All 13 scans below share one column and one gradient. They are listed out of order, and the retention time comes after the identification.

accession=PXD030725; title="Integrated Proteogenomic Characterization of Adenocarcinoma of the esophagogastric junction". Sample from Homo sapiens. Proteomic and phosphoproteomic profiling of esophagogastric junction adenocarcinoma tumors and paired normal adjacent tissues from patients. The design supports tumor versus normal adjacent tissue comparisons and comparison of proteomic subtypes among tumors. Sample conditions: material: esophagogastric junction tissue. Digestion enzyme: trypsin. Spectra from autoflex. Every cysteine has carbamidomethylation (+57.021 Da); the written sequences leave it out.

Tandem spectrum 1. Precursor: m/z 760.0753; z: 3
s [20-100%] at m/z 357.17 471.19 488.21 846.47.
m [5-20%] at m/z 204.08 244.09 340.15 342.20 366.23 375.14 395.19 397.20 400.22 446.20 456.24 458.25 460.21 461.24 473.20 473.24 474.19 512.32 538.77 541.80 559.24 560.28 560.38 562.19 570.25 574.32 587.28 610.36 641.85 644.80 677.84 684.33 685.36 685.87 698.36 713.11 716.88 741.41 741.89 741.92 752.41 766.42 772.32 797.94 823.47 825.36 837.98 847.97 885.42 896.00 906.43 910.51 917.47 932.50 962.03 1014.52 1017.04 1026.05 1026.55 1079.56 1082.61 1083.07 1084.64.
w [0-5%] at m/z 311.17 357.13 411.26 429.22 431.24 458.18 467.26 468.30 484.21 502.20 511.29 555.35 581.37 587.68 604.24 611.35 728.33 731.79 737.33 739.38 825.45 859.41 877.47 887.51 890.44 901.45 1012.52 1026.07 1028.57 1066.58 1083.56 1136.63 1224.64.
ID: LNEMVPLISQACDLLLAHLK
Confidence: 99%
Fragment matches: 468.30 y4; 581.37 y5; 1082.61 y9; 541.80 y9^2; 741.41 y13^2; 797.94 y14^2; 846.47 y15^2; 896.00 y16^2; 1026.05 y18^2; 1083.07 y19^2; 357.17 b3; 488.21 b4; 587.28 b5; 684.33 b6; 910.51 b8; 1066.58 b19^2; 1136.63 y10-NH3; 837.98 y15-NH3^2; 887.51 y16-NH3^2; 1017.04 y18-H2O^2; 340.15 b3-NH3; 471.19 b4-NH3; 570.25 b5-NH3; 342.20 int(DLL); 400.22 int(ISQA); 411.26 int(PLIS); 610.36 int(PLISQA); 741.92 y13^2 M+1; 1026.55 y18^2 M+1
Eluted at 86.4 min

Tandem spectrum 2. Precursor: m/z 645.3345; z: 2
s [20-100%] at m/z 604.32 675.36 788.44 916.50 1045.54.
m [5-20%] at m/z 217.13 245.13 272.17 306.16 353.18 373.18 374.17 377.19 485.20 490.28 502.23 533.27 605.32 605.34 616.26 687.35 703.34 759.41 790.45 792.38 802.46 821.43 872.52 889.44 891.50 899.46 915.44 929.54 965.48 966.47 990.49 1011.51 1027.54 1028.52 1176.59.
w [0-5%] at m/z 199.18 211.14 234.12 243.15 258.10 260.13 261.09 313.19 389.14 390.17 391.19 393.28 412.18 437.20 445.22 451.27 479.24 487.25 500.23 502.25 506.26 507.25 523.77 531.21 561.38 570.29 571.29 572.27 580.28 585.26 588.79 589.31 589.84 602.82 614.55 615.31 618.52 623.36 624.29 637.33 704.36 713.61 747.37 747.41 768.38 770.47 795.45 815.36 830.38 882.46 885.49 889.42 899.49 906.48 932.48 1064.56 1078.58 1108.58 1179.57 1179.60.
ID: LMEQLANLAMR
Confidence: 90%
Alternatives: LMEQLANIAMR (prob. 5%)
These differ only by I and L, which have the same mass.
Fragment matches (top candidate): 306.16 y2; 377.19 y3; 490.28 y4; 604.32 y5; 675.36 y6; 788.44 y7; 916.50 y8; 1045.54 y9; 1176.59 y10; 588.79 y10^2; 245.13 b2; 374.17 b3; 502.23 b4; 615.31 b5; 1027.54 y9-H2O; 1028.52 y9-NH3; 580.28 y10-NH3^2; 485.20 b4-NH3; 313.19 int(QLA)
Eluted at 60.1 min

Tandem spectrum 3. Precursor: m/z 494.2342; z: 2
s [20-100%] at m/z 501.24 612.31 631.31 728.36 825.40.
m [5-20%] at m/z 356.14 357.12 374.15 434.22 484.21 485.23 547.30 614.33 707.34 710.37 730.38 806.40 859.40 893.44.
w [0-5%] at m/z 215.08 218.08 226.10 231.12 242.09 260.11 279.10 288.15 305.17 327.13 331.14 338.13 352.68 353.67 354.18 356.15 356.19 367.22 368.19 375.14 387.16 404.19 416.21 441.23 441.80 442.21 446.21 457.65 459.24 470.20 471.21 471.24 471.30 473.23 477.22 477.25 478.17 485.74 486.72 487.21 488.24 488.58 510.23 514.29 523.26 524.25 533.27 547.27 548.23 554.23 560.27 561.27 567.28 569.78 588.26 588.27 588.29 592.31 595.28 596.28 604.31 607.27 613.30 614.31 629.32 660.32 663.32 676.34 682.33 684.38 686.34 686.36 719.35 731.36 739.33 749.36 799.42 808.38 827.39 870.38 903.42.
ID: QMNIPGGDR
Confidence: 99%
Fragment matches: 404.19 y4; 501.24 y5; 614.33 y6; 728.36 y7; 859.40 y8; 260.11 b2; 374.15 b3; 387.16 y4-NH3; 484.21 y5-NH3; 710.37 y7-H2O; 242.09 b2-H2O; 356.14 b3-H2O; 357.12 b3-NH3; 470.20 b4-NH3; 485.23 precursor-H2O^2; 327.13 int(PGGD)
Eluted at 18.3 min

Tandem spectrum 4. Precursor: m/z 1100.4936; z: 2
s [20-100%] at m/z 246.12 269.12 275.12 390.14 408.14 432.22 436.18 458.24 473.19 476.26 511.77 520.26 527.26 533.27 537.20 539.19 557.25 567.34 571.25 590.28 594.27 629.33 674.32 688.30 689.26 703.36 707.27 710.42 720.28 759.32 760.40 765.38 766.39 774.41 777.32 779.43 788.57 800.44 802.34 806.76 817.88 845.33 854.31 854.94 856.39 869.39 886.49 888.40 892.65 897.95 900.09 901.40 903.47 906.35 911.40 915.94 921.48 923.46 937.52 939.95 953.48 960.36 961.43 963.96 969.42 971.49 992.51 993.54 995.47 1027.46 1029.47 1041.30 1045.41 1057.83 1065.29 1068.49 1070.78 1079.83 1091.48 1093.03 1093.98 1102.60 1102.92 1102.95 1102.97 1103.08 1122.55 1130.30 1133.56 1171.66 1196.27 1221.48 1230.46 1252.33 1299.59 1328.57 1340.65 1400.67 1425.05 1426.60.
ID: ICALDDNVCM(+15.99)AFAGLTADAR
Confidence: 99%
Fragment matches: 432.22 y4; 533.27 y5; 703.36 y7; 774.41 y8; 921.48 y9; 992.51 y10; 1299.59 y12; 458.24 b4; 688.30 b6; 802.34 b7; 901.40 b8; 1426.60 b12; 629.33 y6-NH3; 903.47 y9-H2O; 246.12 a2; 1068.49 precursor-CH4SO^2; 1091.48 precursor-H2O^2
Eluted at 71.7 min

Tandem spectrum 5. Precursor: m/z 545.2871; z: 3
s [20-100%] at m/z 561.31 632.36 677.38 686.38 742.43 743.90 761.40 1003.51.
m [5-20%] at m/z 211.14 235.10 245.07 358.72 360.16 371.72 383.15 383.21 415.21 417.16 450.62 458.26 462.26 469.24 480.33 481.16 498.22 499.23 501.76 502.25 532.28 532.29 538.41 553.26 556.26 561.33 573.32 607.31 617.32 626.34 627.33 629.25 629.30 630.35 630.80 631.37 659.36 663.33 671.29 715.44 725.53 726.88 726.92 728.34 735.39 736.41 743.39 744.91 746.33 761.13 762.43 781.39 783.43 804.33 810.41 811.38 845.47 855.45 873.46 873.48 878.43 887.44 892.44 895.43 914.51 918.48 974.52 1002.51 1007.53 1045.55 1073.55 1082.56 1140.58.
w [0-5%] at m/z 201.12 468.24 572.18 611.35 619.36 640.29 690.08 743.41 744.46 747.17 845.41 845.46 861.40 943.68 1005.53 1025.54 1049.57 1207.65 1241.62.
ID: FDLRPLMEAVDTVK
Confidence: 99%
Fragment matches: 462.26 y4; 561.33 y5; 632.36 y6; 761.40 y7; 892.44 y8; 1005.53 y9; 686.38 y12^2; 743.90 y13^2; 532.29 b4; 742.43 b6; 371.72 b6^2; 873.46 b7; 1002.51 b8; 501.76 b8^2; 1073.55 b9; 743.39 y7-H2O; 677.38 y12-H2O^2; 735.39 y13-NH3^2; 855.45 b7-H2O; 845.47 a7; 974.52 a8; 1045.55 a9; 480.33 int(LRPL)
Eluted at 78.7 min

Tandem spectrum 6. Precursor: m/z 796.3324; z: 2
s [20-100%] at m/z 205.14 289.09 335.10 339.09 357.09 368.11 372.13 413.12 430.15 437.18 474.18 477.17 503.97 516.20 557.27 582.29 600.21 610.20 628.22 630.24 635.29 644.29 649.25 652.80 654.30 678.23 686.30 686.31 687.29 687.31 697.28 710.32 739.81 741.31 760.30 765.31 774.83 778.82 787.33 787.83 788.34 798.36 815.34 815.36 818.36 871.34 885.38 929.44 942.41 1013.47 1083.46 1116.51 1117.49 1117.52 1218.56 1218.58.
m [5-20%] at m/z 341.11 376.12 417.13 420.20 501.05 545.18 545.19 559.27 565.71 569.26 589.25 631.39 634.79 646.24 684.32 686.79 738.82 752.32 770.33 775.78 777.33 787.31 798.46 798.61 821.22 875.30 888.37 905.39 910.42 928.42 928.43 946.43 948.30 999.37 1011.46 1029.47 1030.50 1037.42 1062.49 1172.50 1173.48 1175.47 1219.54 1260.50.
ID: DGDSTSTLEEHSEGK
Confidence: 99%
Fragment matches: 557.27 y5; 686.31 y6; 815.36 y7; 928.43 y8; 1029.47 y9; 1116.51 y10; 652.80 y12^2; 710.32 y13^2; 738.82 y14^2; 777.33 b8; 910.42 y8-H2O; 1011.46 y9-H2O; 644.29 y12-NH3^2; 545.18 b6-H2O; 646.24 b7-H2O; 888.37 b9-H2O; 787.33 precursor-H2O^2; 787.83 precursor-NH3^2; 788.34 precursor-NH3^2 M+1
Eluted at 9.7 min

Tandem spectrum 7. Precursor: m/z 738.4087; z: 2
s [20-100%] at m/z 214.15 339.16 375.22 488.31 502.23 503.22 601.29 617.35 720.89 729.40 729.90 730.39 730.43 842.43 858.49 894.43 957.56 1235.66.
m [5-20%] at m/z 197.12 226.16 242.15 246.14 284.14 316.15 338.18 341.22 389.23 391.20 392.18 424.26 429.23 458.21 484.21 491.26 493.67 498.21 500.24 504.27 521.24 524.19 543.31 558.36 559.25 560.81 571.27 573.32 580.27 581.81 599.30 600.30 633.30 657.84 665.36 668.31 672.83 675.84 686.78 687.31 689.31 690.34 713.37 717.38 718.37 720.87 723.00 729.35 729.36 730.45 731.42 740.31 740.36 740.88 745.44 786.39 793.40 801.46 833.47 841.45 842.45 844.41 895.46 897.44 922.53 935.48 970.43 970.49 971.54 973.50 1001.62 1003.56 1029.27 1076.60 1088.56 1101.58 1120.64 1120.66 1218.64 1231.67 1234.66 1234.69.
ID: QLNYVQLEIDIK
Confidence: 99%
Fragment matches: 375.22 y3; 488.31 y4; 617.35 y5; 730.43 y6; 858.49 y7; 957.56 y8; 1120.64 y9; 560.81 y9^2; 1234.66 y10; 242.15 b2; 1101.58 b9; 338.18 b3-H2O; 339.16 b3-NH3; 502.23 b4-NH3; 600.30 b5-H2O; 601.29 b5-NH3; 729.36 b6-NH3; 841.45 b7-H2O; 842.45 b7-NH3; 970.49 b8-H2O; 214.15 a2; 729.40 precursor-H2O^2; 729.90 precursor-NH3^2; 341.22 int(VQL); 1235.66 y10 M+1
Eluted at 65.3 min

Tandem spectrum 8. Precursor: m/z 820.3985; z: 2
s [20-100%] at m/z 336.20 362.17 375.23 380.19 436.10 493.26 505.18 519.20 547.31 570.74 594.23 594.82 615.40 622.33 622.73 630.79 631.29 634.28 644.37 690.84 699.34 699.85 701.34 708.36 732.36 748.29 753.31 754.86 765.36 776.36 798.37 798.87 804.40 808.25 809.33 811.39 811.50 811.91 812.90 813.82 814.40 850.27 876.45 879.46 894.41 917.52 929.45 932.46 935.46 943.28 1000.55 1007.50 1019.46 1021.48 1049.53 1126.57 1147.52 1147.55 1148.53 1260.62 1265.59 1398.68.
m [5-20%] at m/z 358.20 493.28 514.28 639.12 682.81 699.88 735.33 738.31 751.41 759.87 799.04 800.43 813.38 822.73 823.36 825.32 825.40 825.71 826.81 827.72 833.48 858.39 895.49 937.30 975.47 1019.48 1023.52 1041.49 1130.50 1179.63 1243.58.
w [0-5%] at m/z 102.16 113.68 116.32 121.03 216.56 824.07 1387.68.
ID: LEHLQSAENQDSLR
Confidence: 99%
Fragment matches: 375.23 y3; 732.36 y6; 1019.48 y9; 1147.55 y10; 1260.62 y11; 699.34 y12^2; 380.19 b3; 493.28 b4; 708.36 b6; 1265.59 b11; 1130.50 y10-NH3; 1243.58 y11-NH3; 690.84 y12-NH3^2; 754.86 y13-H2O^2; 811.39 precursor-H2O^2; 699.85 y12^2 M+1
Eluted at 16.6 min

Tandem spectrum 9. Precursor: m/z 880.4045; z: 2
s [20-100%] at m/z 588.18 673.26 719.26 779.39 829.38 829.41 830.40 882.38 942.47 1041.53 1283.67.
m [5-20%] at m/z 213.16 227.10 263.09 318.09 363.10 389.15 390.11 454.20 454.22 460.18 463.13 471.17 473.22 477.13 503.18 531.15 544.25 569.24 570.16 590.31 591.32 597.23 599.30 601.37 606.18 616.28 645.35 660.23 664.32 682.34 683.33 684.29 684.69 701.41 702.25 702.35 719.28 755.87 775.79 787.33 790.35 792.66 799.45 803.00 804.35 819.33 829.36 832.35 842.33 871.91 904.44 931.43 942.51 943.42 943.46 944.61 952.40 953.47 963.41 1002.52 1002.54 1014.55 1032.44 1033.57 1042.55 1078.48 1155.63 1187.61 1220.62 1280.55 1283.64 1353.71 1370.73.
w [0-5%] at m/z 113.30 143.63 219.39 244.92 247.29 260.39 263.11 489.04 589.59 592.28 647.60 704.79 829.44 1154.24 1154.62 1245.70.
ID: GGCDSELVIFLDCFK
Confidence: 99%
Fragment matches: 454.22 y3; 569.24 y4; 682.34 y5; 829.38 y6; 942.47 y7; 1041.53 y8; 1154.62 y9; 1283.67 y10; 390.11 b4; 606.18 b6; 719.26 b7; 931.43 b9; 1078.48 b10; 664.32 y5-H2O; 588.18 b6-H2O; 871.91 precursor-NH3^2; 363.10 int(CDS); 389.15 int(LDC)
Eluted at 82.7 min

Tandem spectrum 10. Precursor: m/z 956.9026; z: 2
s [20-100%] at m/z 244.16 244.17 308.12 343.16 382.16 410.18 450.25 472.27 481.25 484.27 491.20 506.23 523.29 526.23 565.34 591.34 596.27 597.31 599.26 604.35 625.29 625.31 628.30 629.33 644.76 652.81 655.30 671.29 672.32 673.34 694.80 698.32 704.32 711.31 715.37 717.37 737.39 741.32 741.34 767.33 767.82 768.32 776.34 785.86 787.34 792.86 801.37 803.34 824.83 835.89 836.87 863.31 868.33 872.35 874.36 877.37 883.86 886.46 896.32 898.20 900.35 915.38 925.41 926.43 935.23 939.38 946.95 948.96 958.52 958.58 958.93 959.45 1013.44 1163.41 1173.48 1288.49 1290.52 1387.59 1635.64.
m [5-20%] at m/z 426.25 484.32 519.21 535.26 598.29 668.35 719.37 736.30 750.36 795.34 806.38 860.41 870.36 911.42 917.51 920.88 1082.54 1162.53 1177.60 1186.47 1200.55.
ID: SGYAFVDCPDEHWAMK
Confidence: 99%
Fragment matches: 535.26 y4; 672.32 y5; 801.37 y6; 1013.44 y8; 1173.48 y9; 1288.49 y10; 644.76 y10^2; 1387.59 y11; 767.82 y12^2; 803.34 y13^2; 308.12 b3; 526.23 b5; 625.29 b6; 900.35 b8; 1635.64 b14; 883.86 b15^2; 655.30 y5-NH3; 872.35 a8; 736.30 int(PDEHWA)
Eluted at 48.8 min

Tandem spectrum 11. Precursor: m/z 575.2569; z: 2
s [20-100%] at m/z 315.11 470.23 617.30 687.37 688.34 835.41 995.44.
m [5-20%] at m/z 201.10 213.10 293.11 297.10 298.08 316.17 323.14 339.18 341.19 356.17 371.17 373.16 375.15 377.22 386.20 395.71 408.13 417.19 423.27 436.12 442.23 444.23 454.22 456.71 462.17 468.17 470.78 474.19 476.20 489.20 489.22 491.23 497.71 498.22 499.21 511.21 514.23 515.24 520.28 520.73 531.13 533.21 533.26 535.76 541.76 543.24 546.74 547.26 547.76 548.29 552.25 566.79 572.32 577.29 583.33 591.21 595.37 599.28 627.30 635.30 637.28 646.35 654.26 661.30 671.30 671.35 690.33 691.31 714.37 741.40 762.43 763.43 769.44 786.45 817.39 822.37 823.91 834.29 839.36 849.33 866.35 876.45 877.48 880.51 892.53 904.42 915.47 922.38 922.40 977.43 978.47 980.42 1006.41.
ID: GPCFAFEGHK
Confidence: 99%
Fragment matches: 341.19 y3; 470.23 y4; 617.30 y5; 688.34 y6; 835.41 y7; 995.44 y8; 498.22 y8^2; 546.74 y9^2; 315.11 b3; 462.17 b4; 533.21 b5; 866.35 b8; 599.28 y5-H2O; 671.30 y6-NH3; 817.39 y7-H2O; 977.43 y8-H2O; 489.22 y8-H2O^2; 297.10 b3-H2O
Eluted at 24.8 min

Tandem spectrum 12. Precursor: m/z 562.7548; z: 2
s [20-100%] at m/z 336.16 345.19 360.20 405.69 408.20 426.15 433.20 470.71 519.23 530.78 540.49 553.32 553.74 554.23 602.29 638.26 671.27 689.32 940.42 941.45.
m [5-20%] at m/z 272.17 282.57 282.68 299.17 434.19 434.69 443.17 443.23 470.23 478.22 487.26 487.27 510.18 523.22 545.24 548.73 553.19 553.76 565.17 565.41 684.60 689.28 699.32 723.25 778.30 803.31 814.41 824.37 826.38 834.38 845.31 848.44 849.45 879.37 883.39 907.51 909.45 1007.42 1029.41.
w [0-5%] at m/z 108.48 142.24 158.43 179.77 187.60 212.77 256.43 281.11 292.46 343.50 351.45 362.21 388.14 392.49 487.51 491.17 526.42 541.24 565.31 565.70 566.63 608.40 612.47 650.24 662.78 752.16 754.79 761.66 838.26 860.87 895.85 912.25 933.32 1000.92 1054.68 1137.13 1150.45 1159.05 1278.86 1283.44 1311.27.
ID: SPGGHSDGASPR
Confidence: 99%
Fragment matches: 272.17 y2; 487.26 y5; 602.29 y6; 689.32 y7; 826.38 y8; 883.39 y9; 940.42 y10; 470.71 y10^2; 519.23 y11^2; 523.22 b6; 638.26 b7; 470.23 y5-NH3; 336.16 y7-H2O^2; 433.20 y9-H2O^2; 553.76 precursor-H2O^2
Eluted at 6.2 min

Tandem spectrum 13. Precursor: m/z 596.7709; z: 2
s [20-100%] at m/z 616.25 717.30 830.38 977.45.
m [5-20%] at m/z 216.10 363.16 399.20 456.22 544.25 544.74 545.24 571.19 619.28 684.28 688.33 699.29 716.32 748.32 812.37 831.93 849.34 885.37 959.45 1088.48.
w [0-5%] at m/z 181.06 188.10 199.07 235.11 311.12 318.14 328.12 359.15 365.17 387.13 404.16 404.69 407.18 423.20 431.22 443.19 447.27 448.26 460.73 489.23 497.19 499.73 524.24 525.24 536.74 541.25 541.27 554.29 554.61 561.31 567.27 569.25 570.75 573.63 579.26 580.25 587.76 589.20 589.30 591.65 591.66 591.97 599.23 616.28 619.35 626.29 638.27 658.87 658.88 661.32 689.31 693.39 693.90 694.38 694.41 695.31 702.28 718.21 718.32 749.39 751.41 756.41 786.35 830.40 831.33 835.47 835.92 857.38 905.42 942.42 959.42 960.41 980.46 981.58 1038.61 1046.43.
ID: SQFLTCGHDK
Confidence: 99%
Fragment matches: 399.20 y3; 456.22 y4; 616.25 y5; 717.30 y6; 359.15 y6^2; 830.38 y7; 977.45 y8; 489.23 y8^2; 216.10 b2; 363.16 b3; 1046.43 b9; 599.23 y5-NH3; 699.29 y6-H2O; 812.37 y7-H2O; 407.18 y7-NH3^2; 960.41 y8-NH3; 1088.48 y9-NH3; 544.25 y9-H2O^2; 544.74 y9-NH3^2; 199.07 b2-NH3; 188.10 a2; 587.76 precursor-H2O^2; 545.24 y9-NH3^2 M+1
Eluted at 12.2 min